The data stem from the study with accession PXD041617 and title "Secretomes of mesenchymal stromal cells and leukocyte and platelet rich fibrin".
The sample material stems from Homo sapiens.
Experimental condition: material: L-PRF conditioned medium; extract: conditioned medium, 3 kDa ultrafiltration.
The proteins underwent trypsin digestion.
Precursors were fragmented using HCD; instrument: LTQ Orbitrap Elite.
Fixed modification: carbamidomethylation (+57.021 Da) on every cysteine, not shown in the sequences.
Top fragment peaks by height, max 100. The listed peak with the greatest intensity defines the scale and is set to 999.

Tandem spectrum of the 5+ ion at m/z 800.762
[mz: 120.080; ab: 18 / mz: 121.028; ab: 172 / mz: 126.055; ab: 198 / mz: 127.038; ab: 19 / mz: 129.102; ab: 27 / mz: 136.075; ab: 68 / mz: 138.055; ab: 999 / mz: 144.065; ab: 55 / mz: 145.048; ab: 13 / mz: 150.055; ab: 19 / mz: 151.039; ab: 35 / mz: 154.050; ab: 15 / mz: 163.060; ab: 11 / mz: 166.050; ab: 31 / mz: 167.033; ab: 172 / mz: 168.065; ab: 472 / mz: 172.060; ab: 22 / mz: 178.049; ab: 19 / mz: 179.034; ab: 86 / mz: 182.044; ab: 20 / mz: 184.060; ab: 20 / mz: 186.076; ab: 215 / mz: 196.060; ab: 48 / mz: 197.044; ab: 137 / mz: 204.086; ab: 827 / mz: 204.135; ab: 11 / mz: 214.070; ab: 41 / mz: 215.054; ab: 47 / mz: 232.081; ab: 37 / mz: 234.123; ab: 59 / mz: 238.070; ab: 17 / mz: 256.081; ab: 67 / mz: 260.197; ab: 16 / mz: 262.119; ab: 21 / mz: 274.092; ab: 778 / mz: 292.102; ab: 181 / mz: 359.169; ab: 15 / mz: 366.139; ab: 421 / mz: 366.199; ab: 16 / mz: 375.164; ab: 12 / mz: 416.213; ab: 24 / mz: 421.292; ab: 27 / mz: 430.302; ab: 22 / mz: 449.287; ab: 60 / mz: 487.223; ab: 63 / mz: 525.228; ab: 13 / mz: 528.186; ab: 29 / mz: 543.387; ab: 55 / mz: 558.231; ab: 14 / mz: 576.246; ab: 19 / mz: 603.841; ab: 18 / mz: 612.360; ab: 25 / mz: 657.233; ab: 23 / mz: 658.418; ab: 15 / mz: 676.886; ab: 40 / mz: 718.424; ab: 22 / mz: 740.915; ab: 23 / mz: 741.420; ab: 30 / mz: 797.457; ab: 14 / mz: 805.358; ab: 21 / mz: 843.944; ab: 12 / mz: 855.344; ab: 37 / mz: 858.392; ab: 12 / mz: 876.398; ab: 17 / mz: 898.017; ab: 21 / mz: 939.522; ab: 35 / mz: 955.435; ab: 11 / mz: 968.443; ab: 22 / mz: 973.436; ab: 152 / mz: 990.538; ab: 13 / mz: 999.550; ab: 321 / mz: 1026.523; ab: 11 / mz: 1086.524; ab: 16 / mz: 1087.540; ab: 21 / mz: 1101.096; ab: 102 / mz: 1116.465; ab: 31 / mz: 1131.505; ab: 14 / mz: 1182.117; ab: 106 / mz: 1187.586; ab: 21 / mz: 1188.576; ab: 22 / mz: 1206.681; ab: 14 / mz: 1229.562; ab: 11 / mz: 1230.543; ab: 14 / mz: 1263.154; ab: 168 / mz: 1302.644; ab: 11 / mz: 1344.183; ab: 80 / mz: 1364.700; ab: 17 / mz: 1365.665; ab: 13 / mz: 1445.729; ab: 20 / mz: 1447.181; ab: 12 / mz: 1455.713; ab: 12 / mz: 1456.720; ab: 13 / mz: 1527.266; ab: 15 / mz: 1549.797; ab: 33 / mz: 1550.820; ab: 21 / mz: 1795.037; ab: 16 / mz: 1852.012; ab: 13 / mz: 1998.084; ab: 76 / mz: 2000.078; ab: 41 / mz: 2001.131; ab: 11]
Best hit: VVLHPN[Glycan:HexNAc4Hex5NeuAc2]YSQVDIGLIK - 0.90
PTMs: an N-glycan of composition HexNAc4Hex5NeuAc2 on N6
Elemental formula: C167H271N27O84
Calculated monoisotopic mass: 3998.7764 Da
Matched intensity: 64%
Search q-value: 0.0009
Protein's organism: Homo sapiens
Residues the ladder does not order: V1-H4, P5-V10, G13-L14, I15-K16
Ions assigned: 138.06 [oxonium HexNAc fragment], 204.09 [oxonium HexNAc], 274.09 [oxonium NeuAc-H2O], 168.07 [oxonium HexNAc-2H2O], 366.14 [oxonium HexHexNAc], 999.55 [Y1²⁺], 186.08 [oxonium HexNAc-H2O], 292.10 [oxonium NeuAc], 1182.12 [Y3²⁺], 1101.10 [Y2²⁺], 1998.08 [Y1], 136.08 [Imm-Y], 449.29 [b4], 144.07 [oxonium HexNAc fragment], 543.39 [y5], 129.10 [y1-H2O], 421.29 [a4], 657.23 [oxonium HexHexNAcNeuAc], 430.30 [y4], 898.02 [Y0²⁺], 260.20 [y2], 658.42 [y6], 375.16 [internal PNY]